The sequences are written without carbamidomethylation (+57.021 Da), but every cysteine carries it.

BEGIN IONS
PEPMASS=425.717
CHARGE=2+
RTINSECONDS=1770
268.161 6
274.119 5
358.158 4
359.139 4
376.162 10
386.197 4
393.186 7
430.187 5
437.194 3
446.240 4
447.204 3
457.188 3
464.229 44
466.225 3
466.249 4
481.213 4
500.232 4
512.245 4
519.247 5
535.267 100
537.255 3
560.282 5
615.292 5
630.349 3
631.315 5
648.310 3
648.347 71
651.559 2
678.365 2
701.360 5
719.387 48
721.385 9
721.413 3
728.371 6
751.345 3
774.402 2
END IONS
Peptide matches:
- MAIAASMR (prob. 99%)
Theoretical neutral mass: 849.4201 Da
Protein: Small ribosomal subunit protein uS3 (rpsC, A5FMZ4)
Protein positions: 135-142
Organism: Flavobacterium johnsoniae
Residues whose order the peaks leave open: S6-R8
Fragment matches:
376.16 → y3-NH3
393.19 → y3
447.20 → y4-NH3
464.23 → y4
535.27 → y5
630.35 → y6-H2O
631.32 → y6-NH3
648.35 → y6
719.39 → y7

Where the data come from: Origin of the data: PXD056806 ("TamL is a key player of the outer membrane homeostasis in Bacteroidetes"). Taxonomy: Flavobacterium johnsoniae. Recorded for this sample: medium: CYE medium. Proteolysis was carried out with trypsin. Instrument: timsTOF Pro.